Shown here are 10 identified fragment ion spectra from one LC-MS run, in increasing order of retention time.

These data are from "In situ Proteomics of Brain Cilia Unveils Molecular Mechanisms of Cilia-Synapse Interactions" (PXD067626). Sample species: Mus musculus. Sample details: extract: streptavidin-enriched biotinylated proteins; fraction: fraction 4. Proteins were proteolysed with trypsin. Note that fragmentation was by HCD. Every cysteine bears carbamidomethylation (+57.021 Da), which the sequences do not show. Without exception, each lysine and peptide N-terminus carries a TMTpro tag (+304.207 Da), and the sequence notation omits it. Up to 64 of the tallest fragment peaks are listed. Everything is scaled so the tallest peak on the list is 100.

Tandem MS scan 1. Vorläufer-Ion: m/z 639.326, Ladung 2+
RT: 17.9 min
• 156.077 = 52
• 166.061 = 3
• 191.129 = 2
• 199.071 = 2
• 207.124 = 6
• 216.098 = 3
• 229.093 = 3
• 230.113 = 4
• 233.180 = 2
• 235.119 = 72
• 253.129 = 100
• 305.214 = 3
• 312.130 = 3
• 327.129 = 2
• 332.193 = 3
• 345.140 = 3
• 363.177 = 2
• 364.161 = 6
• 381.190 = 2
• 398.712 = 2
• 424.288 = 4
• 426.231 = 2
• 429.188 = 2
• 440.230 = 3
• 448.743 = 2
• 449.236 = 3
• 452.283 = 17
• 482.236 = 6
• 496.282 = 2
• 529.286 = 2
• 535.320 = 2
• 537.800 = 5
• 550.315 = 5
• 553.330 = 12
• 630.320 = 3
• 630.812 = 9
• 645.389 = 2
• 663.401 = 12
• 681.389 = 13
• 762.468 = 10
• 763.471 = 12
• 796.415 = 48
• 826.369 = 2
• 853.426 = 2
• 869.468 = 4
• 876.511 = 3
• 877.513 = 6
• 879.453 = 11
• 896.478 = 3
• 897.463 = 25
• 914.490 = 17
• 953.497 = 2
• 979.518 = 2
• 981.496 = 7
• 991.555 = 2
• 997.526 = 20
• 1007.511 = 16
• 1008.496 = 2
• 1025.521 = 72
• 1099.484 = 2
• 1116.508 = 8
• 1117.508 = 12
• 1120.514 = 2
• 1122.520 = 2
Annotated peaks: 156.077: y1 +H, 253.129: y2 +P, 381.190: y3 +Q, 482.236: y4 +T, 826.369: y7 +TQD, 452.283: b1 +F, 553.330: b2 +T, 681.389: b3 +Q, 796.415: b4 +D, 897.463: b5 +T, 1025.521: b6 +Q, 235.119: y2-H2O, 363.177: y3-H2O, 364.161: y3-NH3, 535.320: b2-H2O, 879.453: b5-H2O, 1007.511: b6-H2O, 1008.496: b6-NH3, 424.288: a1, 869.468: a5, 997.526: a6, 630.320: precursor-H2O++, 630.812: precursor-NH3++, 230.113: int TQ, 327.129: int TQD-H2O, 345.140: int TQD, 305.214: whole tag
Putative peptide: FTQDTQPH (0.99)
Neutral mass: 1276.637 Da | Residues whose order the peaks leave open: none

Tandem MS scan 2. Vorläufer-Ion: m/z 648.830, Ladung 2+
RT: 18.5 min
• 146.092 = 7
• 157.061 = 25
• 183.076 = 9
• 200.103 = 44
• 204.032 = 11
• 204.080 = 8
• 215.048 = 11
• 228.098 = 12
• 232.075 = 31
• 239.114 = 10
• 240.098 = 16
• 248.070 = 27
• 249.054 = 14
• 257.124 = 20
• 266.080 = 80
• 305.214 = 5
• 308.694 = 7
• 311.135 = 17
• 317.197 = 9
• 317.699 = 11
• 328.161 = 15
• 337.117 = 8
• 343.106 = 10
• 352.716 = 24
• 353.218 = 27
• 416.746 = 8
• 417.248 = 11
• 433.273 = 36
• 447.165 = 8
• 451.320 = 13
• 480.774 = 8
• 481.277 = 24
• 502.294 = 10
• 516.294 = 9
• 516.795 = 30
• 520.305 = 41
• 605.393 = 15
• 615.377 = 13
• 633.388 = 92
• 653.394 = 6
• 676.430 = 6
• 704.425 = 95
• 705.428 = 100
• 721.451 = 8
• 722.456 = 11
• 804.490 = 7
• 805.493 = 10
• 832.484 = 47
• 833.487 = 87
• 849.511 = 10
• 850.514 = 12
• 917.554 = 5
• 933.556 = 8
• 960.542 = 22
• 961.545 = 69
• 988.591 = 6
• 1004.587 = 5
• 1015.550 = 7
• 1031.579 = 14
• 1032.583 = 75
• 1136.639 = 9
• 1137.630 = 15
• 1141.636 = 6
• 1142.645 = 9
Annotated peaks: 266.080: y2 +CS, 337.117: y3 +A, 433.273: b1 +Q, 520.305: b2 +S, 633.388: b3 +L, 704.425: b4 +A, 832.484: b5 +Q, 960.542: b6 +Q, 1031.579: b7 +A, 248.070: y2-H2O, 447.165: y4-H2O, 502.294: b2-H2O, 615.377: b3-H2O, 605.393: a3, 676.430: a4, 804.490: a5, 328.161: int AQQ, 305.214: whole tag
Putative peptide: QSLAQQACS (0.99)
Neutral mass: 1295.645 Da | Residues whose order the peaks leave open: C8-S9

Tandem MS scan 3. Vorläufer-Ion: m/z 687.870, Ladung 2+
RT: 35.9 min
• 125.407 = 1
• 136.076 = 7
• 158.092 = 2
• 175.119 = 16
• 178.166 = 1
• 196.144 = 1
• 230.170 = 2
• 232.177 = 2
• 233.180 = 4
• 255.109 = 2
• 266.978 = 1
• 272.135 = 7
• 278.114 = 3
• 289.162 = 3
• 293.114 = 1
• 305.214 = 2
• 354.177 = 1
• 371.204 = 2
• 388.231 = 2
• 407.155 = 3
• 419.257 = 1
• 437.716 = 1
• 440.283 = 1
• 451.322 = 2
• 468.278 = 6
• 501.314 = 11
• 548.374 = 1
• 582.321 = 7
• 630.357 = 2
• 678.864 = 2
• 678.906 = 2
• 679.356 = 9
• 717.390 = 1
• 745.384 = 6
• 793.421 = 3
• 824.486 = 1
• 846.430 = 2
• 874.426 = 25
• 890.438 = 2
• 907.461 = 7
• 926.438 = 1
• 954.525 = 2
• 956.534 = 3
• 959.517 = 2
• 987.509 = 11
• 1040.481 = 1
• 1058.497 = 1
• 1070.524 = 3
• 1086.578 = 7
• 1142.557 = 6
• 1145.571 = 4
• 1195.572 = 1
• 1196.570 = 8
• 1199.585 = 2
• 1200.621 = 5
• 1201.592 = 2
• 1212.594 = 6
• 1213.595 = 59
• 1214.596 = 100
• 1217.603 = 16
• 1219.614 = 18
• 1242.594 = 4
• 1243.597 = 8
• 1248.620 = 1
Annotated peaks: 175.119: y1 +R, 289.162: y2 +N, 388.231: y3 +V, 501.314: y4 +I, 630.357: y5 +E, 793.421: y6 +Y, 907.461: y7 +N, 468.278: b1 +Y, 582.321: b2 +N, 745.384: b3 +Y, 874.426: b4 +E, 987.509: b5 +I, 1086.578: b6 +V, 1200.621: b7 +N, 158.092: y1-NH3, 272.135: y2-NH3, 371.204: y3-NH3, 890.438: y7-NH3, 440.283: a1, 717.390: a3, 846.430: a4, 959.517: a5, 678.864: precursor-H2O++, 679.356: precursor-NH3++, 407.155: int NYE, 136.076: Y immonium, 305.214: whole tag
Putative peptide: YNYEIVNR (0.99)
Neutral mass: 1373.725 Da | Residues whose order the peaks leave open: none

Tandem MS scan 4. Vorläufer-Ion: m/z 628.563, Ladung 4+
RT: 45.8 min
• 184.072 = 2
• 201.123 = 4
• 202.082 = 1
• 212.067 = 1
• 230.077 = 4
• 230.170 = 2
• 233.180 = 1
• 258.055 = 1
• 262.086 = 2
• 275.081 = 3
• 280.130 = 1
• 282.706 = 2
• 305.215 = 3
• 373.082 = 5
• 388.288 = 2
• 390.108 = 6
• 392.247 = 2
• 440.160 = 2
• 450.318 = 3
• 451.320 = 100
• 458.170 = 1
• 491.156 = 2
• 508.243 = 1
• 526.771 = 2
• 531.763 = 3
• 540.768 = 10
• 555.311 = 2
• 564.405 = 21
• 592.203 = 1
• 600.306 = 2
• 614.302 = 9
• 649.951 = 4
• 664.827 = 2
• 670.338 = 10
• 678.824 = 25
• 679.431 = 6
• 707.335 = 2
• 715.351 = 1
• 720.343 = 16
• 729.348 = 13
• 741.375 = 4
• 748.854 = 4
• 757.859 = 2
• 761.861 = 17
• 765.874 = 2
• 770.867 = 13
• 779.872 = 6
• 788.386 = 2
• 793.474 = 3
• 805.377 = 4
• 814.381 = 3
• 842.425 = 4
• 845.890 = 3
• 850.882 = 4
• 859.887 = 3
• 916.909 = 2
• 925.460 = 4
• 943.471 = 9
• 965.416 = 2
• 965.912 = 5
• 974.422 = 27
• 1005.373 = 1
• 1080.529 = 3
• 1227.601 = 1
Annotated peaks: 451.320: y1 +K, 564.405: y2 +I, 282.706: y2++, 679.431: y3 +D, 793.474: y4 +N, 707.335: y15+++, 392.247: b1 +S, 555.311: b2 +Y, 670.338: b3 +D, 741.375: b4 +A, 842.425: b5 +T, 943.471: b6 +T, 1080.529: b7 +H, 540.768: b7++, 1227.601: b8 +F, 614.302: b8++, 678.824: b9++ +E, 729.348: b10++ +T, 779.872: b11++ +T, 859.887: b12++ +C, 916.909: b13++ +N, 974.422: b14++ +D, 925.460: b6-H2O, 531.763: b7-H2O++, 720.343: b10-H2O++, 770.867: b11-H2O++, 850.882: b12-H2O++, 965.416: b14-H2O++, 965.912: b14-NH3++, 202.082: int ND-CO, 230.077: int ND, 262.086: int TC, 275.081: int CN, 390.108: int CND, 491.156: int TCND, 305.215: whole tag
Putative peptide: SYDATTHFETTCNDIK (0.99)
Neutral mass: 2510.223 Da | Residues whose order the peaks leave open: none

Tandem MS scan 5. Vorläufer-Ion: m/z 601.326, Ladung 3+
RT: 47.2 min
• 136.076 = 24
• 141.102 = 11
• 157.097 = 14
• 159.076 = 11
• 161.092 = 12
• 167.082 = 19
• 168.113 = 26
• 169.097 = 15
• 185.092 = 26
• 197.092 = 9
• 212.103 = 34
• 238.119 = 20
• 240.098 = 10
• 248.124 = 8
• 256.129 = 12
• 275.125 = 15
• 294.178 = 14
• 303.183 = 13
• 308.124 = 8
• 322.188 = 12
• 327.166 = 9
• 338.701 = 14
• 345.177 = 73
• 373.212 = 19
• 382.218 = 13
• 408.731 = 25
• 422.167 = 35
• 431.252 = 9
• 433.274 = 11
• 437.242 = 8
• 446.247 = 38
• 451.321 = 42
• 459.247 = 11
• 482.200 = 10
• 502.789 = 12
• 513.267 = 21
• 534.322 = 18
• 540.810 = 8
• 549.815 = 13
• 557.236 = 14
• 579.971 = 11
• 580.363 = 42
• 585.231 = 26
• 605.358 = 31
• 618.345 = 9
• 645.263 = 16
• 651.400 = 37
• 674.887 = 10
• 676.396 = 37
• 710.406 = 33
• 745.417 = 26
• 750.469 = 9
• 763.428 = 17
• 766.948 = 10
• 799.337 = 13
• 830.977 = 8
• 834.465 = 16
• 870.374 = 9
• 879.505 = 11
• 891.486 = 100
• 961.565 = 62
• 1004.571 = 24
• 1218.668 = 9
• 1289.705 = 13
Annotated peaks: 161.092: y2 +AA, 248.124: y3 +S, 345.177: y4 +P, 513.267: y6 +PA, 433.274: b1 +Q, 534.322: b2 +T, 605.358: b3 +A, 676.396: b4 +A, 763.428: b5 +S, 834.465: b6 +A, 891.486: b7 +G, 1004.571: b8 +L, 1218.668: b10 +VD, 1289.705: b11 +A, 327.166: y4-H2O, 745.417: b5-H2O, 238.119: int APS-H2O, 256.129: int APS
Putative peptide: QTAASAGLVDAPAPSAA (0.99)
Neutral mass: 1800.956 Da | Residues whose order the peaks leave open: V9-D10, P12-A13

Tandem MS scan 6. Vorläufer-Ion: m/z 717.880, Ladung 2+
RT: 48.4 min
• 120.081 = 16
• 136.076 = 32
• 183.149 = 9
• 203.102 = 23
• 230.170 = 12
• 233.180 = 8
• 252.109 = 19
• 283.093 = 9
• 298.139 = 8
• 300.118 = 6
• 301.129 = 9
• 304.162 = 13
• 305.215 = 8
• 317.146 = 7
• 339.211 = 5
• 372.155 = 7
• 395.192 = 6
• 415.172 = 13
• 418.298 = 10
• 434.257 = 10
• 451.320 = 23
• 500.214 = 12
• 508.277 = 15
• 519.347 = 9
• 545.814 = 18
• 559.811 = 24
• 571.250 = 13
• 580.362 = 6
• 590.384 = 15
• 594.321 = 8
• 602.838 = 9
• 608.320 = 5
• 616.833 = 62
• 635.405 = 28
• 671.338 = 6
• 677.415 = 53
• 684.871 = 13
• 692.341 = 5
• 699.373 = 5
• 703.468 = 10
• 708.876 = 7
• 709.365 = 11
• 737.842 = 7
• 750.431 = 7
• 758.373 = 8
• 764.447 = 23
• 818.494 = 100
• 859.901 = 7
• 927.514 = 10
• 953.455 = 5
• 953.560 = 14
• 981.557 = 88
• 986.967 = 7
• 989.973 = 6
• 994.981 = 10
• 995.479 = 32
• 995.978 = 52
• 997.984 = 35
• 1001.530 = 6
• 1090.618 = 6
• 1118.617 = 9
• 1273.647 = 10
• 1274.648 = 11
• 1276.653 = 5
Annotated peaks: 203.102: y2 +PS, 317.146: y3 +N, 418.298: b1 +L, 519.347: b2 +T, 590.384: b3 +A, 703.468: b4 +L, 818.494: b5 +D, 981.557: b6 +Y, 1118.617: b7 +H, 559.811: b7++, 616.833: b8++ +N, 300.118: y3-NH3, 608.320: b8-NH3++, 953.560: a6, 1090.618: a7, 708.876: precursor-H2O++, 709.365: precursor-NH3++, 252.109: int HN, 301.129: int YH, 415.172: int YHN, 136.076: Y immonium, 305.215: whole tag
Putative peptide: LTALDYHNPS (0.99)
Neutral mass: 1433.745 Da | Residues whose order the peaks leave open: P9-S10

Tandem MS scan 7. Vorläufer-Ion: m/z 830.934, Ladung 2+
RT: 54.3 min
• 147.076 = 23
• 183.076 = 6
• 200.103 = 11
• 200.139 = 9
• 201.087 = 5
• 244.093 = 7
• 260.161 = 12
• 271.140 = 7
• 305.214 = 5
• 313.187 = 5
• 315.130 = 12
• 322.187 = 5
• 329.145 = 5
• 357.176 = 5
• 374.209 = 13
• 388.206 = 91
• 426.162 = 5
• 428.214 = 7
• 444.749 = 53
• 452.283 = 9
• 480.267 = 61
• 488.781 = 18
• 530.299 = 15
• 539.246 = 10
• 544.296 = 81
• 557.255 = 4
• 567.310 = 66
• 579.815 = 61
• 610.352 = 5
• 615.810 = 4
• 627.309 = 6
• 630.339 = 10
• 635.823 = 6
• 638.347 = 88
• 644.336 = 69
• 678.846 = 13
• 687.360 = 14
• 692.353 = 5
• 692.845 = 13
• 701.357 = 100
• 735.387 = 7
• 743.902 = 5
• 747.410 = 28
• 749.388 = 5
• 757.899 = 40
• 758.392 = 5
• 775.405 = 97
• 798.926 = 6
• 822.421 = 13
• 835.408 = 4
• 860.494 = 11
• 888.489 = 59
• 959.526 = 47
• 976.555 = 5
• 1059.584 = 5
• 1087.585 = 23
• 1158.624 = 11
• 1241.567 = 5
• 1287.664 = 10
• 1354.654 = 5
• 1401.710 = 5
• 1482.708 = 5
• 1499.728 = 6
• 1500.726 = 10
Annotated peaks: 147.076: y1 +Q, 260.161: y2 +L, 452.283: b1 +F, 567.310: b2 +D, 638.347: b3 +A, 775.405: b4 +H, 888.489: b5 +L, 959.526: b6 +A, 480.267: b6++, 1087.585: b7 +Q, 544.296: b7++, 1158.624: b8 +A, 579.815: b8++, 1287.664: b9 +E, 644.336: b9++, 1401.710: b10 +N, 701.357: b10++, 757.899: b11++ +L, 357.176: y3-NH3, 557.255: y5-NH3, 635.823: b9-NH3++, 692.353: b10-H2O++, 692.845: b10-NH3++, 749.388: b11-NH3++, 610.352: a3, 747.410: a4, 860.494: a5, 1059.584: a7, 822.421: precursor-NH3++, 183.076: int AE-H2O, 200.103: int AQ, 201.087: int AE, 244.093: int EN, 271.140: int AQA, 313.187: int LAQ, 315.130: int AEN, 322.187: int AHL, 329.145: int QAE, 428.214: int AENL, 305.214: whole tag
Putative peptide: FDAHLAQAENLQ (0.99)
Neutral mass: 1659.853 Da | Residues whose order the peaks leave open: none

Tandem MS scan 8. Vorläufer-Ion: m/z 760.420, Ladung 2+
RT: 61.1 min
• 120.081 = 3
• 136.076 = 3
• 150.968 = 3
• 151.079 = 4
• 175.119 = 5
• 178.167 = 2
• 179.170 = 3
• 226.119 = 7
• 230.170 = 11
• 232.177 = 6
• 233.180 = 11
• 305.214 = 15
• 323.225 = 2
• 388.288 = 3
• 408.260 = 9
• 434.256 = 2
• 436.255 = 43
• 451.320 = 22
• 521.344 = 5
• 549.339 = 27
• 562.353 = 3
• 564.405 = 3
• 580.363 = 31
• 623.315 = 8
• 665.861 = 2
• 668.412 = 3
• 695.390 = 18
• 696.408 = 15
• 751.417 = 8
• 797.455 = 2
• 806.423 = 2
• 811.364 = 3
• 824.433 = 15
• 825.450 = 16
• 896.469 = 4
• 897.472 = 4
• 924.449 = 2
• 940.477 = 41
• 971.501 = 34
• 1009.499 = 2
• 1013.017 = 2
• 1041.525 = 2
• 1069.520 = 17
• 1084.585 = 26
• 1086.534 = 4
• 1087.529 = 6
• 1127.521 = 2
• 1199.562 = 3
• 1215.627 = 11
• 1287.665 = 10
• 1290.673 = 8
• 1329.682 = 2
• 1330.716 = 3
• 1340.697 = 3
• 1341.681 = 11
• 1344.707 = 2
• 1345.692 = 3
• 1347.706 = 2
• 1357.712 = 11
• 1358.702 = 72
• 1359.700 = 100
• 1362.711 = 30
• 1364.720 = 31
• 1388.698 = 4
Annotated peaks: 451.320: y1 +K, 580.363: y2 +E, 695.390: y3 +D, 824.433: y4 +E, 971.501: y5 +F, 1084.585: y6 +I, 436.255: b1 +M, 549.339: b2 +I, 696.408: b3 +F, 825.450: b4 +E, 940.477: b5 +D, 1069.520: b6 +E, 562.353: y2-H2O, 806.423: y4-H2O, 408.260: a1, 521.344: a2, 668.412: a3, 797.455: a4, 1041.525: a6, 751.417: precursor-H2O++, 120.081: F immonium, 305.214: whole tag
Putative peptide: MIFEDEK (0.99)
Neutral mass: 1518.825 Da | Residues whose order the peaks leave open: none

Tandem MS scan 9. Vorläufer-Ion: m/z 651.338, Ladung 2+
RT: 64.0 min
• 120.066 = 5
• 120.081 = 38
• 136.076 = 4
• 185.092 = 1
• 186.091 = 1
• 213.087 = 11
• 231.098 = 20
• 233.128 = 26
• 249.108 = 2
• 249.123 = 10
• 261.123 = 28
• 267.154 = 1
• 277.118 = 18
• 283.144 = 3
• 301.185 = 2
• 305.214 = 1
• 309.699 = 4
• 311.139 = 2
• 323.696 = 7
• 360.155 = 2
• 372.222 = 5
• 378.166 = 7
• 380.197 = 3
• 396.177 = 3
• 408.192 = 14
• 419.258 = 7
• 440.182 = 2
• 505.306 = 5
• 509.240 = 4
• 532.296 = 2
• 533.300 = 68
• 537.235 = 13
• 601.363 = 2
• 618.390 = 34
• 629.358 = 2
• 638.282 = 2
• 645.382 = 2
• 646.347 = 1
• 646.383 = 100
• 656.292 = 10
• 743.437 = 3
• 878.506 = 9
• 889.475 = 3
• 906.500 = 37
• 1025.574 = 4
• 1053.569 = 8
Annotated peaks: 120.066: y1 +T, 249.108: y2 +E, 396.177: y3 +F, 656.292: y5 +PY, 419.258: b1 +N, 533.300: b2 +N, 646.383: b3 +I, 743.437: b4 +P, 906.500: b5 +Y, 1053.569: b6 +F, 231.098: y2-H2O, 378.166: y3-H2O, 638.282: y5-H2O, 629.358: b3-NH3, 889.475: b5-NH3, 505.306: a2, 618.390: a3, 878.506: a5, 1025.574: a6, 233.128: int PY-CO, 249.123: int FE-CO, 261.123: int PY, 277.118: int FE, 283.144: int YF-CO, 311.139: int YF, 408.192: int PYF, 440.182: int YFE, 537.235: int PYFE, 120.081: F immonium, 136.076: Y immonium, 305.214: whole tag
Putative peptide: NNIPYFET (0.99)
Neutral mass: 1300.661 Da | Residues whose order the peaks leave open: none

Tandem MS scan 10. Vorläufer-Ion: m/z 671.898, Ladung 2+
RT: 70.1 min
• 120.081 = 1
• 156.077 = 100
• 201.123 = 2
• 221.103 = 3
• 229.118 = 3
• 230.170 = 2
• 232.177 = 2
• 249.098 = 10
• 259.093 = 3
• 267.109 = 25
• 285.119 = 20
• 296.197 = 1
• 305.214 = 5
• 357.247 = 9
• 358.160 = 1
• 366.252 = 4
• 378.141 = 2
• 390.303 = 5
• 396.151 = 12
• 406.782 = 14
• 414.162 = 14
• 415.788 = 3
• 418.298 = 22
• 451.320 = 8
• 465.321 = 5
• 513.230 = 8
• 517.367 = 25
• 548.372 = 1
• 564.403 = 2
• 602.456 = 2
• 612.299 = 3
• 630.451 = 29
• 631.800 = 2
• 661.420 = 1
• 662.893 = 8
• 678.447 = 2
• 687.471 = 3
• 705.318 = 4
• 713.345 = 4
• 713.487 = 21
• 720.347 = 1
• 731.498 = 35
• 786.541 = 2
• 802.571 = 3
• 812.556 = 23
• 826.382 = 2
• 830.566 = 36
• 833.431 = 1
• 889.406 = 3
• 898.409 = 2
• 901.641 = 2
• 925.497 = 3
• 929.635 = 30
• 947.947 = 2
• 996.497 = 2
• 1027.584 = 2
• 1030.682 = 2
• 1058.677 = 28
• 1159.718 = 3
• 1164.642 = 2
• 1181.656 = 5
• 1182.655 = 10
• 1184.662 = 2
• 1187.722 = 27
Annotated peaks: 156.077: y1 +H, 285.119: y2 +E, 414.162: y3 +E, 513.230: y4 +V, 612.299: y5 +V, 713.345: y6 +T, 925.497: y8 +VI, 418.298: b1 +I, 517.367: b2 +V, 630.451: b3 +I, 731.498: b4 +T, 830.566: b5 +V, 929.635: b6 +V, 1058.677: b7 +E, 1187.722: b8 +E, 267.109: y2-H2O, 396.151: y3-H2O, 713.487: b4-H2O, 812.556: b5-H2O, 390.303: a1, 602.456: a3, 802.571: a5, 901.641: a6, 1030.682: a7, 1159.718: a8, 662.893: precursor-H2O++, 201.123: int TV, 229.118: int VE, 259.093: int EE, 358.160: int VEE, 305.214: whole tag
Putative peptide: IVITVVEEH (0.99)
Neutral mass: 1341.781 Da | Residues whose order the peaks leave open: none